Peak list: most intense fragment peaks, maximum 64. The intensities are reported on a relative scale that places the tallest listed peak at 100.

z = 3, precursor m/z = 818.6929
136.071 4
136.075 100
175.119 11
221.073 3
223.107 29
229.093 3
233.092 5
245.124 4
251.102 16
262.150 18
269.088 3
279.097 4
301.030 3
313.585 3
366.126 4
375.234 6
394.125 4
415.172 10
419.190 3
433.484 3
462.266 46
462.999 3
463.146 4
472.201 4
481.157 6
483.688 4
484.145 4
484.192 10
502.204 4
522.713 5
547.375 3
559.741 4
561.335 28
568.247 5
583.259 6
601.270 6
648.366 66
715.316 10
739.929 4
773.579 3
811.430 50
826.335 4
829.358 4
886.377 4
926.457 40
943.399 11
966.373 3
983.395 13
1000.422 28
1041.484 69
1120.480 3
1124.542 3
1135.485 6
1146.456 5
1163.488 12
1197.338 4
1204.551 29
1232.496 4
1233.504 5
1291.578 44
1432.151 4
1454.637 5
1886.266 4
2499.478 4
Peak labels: 175.119 = y1+ +R | 262.150 = y2+ +S | 375.234 = y3+ +L | 462.266 = y4+ +S | 561.335 = y5+ +V | 648.366 = y6+ +S | 811.430 = y7+ +Y | 926.457 = y8+ +D | 1041.484 = y9+ +D | 1204.551 = y10+ +Y | 1291.578 = y11+ +S | 1454.637 = y12+ +Y | 415.172 = b3+ +YNH | 502.204 = b4+ +S | 601.270 = b5+ +V | 715.316 = b6+ +N | 829.358 = b7+ +N | 886.377 = b8+ +G | 943.399 = b9+ +G | 472.201 = b9++ | 1000.422 = b10+ +G | 1163.488 = b11+ +Y | 245.124 = y2-NH3+ | 484.192 = b4-H2O+ | 583.259 = b5-H2O+ | 983.395 = b10-NH3+ | 1146.456 = b11-NH3+ | 1232.496 = b12-H2O+ | 1135.485 = a11+ | 223.107 = YS-CO internal | 229.093 = NN internal | 233.092 = YS-H2O internal | 251.102 = YS internal | 279.097 = YD internal | 366.126 = SYD internal | 394.125 = YDD internal | 481.157 = SYDD internal | 136.075 = immonium Y | 1233.504 = b12-H2O+ M+1
Assignment: YNHSVNNGGGYSYDDYSVSLSR
Probability: 99%
Alternative assignments: none close
Precursor mass error: +2.0 ppm | Backbone bonds with an ion: 19 of 21 | Protein: Uncharacterized protein (THSYN_00350, A0A2K8U1W5) | Species: Candidatus Thiodictyon | Stretches of unproven order: Y1-H3

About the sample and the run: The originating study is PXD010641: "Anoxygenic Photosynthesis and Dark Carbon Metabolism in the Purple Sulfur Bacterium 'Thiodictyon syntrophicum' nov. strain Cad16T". Organism: Candidatus Thiodictyon syntrophicum str. Cad16. Recorded for this sample: strain: Cad16T; genome: GCA_002813775.1; material: cells from in situ dialysis bag culture; medium: autotrophic Pfennig's medium II; setting: Lake Cadagno chemocline, in situ. The digesting enzyme was trypsin. Spectra were recorded on Q Exactive using HCD fragmentation.